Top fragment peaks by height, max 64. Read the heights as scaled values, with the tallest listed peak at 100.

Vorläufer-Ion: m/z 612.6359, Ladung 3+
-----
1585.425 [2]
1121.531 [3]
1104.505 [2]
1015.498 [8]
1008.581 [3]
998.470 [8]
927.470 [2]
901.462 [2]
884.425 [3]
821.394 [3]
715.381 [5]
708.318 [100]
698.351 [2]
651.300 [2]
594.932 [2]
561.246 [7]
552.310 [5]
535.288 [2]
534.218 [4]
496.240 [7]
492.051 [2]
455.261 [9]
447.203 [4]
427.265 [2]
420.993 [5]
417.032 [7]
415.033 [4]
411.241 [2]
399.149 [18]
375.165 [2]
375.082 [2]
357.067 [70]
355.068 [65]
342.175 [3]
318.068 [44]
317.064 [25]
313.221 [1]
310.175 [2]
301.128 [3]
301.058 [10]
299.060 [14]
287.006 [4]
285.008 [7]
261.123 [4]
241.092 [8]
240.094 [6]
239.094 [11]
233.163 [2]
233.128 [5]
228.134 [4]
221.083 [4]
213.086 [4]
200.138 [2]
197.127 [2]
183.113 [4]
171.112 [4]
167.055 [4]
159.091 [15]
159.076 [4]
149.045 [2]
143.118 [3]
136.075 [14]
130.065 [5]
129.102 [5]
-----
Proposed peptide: LGGLNPYWNIPDE[+57.0215]YK, probability 0.70; anything else, probability 0.30
Precursor neutral mass: 1834.886 Da
Assigned peaks:
310.175: y2
496.240: y3
708.318: y5
821.394: y6
1121.531: y8
171.112: b2
228.134: b3
455.261: b5
552.310: b6
715.381: b7
901.462: b8
1015.498: b9
129.102: y1-H2O
1104.505: y8-NH3
535.288: b6-NH3
698.351: b7-NH3
884.425: b8-NH3
998.470: b9-NH3
143.118: a2
200.138: a3
427.265: a5
342.175: internal GGLN
375.165: internal NPY
399.149: internal PDE[+57.0215]
447.203: internal PYW
561.246: internal NPYW
136.075: Imm-Y
159.091: Imm-W

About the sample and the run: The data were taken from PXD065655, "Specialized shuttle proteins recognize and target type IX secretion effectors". Organism of origin: Flavobacterium johnsoniae. Experimental condition: strain: CJ1827 (streptomycin-resistant derivative of ATCC 17061); material: cell lysate; medium: Casitone Yeast Extract (CYE); extract: anti-GFP co-immunoprecipitation after DSSO cross-linking. The proteins underwent trypsin digestion. These spectra were measured on Q Exactive Plus. Where isotope peaks gave a fragment's charge, it was converted to its singly charged m/z.